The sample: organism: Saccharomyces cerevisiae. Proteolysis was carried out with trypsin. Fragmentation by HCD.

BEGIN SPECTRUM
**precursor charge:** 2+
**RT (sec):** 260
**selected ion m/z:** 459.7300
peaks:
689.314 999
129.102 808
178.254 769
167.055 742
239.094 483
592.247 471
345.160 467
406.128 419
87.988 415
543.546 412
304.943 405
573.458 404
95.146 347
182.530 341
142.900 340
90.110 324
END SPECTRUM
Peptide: KTDDQKSP [60%]
Neutral mass: 917.445 Da
Peak identities:
y6++	345.160
y6+	689.314